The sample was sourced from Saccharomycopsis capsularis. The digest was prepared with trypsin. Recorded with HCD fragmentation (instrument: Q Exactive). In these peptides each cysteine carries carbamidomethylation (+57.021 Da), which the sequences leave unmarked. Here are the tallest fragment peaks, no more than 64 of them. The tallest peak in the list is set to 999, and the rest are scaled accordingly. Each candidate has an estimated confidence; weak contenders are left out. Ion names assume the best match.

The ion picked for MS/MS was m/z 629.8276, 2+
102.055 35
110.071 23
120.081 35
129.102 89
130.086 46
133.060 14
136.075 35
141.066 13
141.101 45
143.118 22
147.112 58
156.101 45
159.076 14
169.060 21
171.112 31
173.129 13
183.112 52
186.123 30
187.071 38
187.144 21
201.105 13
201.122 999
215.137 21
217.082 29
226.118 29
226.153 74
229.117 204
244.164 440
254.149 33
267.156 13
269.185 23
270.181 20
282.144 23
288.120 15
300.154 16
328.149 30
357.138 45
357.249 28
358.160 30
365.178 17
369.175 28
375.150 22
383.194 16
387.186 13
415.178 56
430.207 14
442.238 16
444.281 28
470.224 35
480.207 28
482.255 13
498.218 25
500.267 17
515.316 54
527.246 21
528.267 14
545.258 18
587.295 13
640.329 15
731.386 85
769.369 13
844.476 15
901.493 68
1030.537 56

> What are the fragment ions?
imm. E 102.055; y1-H2O 129.102; y1-NH3 130.086; GL-CO internal 143.118; y1 147.112; EG-CO internal 159.076; EG-H2O internal 169.060; GL internal 171.112; EG internal 187.071; LT-CO internal 187.144; a2 201.122; LT internal 215.137; TD internal 217.082; y2-H2O 226.153; b2 229.117; y2 244.164; IEG-H2O internal 282.144; TDA internal 288.120; IEG internal 300.154; b3 358.160; a4 387.186; b4 415.178; y4 444.281; a5 500.267; y5 515.316; b5 528.267; y7 731.386; y8 844.476; y9 901.493; y10 1030.537

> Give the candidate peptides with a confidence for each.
{"DIEGLTDATVPK": "99%"}

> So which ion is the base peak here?
The identity of the m/z 201.122 peak is a2: the first 2 residues (DI), charge 1+, minus CO.

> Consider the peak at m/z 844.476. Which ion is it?
m/z 844.476 is identified as y8, representing the last 8 residues (LTDATVPK), charge 1+.